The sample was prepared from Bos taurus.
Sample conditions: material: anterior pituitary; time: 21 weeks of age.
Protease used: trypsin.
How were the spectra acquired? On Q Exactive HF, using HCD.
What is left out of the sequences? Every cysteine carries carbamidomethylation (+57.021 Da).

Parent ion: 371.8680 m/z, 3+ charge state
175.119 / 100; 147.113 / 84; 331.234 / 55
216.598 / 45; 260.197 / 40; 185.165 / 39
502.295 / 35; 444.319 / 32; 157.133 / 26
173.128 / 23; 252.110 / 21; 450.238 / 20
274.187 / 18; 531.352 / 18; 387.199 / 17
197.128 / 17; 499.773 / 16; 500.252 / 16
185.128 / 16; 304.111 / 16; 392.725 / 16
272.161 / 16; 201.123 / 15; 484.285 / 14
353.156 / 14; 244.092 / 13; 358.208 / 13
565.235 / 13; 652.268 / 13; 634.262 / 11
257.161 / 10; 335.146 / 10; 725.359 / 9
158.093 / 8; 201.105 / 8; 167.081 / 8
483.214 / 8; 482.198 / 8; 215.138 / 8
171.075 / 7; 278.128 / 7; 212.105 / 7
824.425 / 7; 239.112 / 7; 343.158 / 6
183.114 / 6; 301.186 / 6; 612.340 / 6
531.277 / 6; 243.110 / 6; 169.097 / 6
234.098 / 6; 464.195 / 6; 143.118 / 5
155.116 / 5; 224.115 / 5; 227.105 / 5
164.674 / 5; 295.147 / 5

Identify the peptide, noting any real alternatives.
GGHTETSLALK
Probability correct: 99%

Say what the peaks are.
  147.11 y1
  331.23 y3
  260.20 y2
  444.32 y4
  252.11 b3
  531.35 y5
  272.16 internal SLA
  353.16 b4
  565.24 b6-H2O
  652.27 b7-H2O
  335.15 b4-H2O
  482.20 b5
  234.10 b3-H2O
  464.20 b5-H2O
  224.12 a3

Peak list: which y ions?
y1, y2, y3, y4 and y5.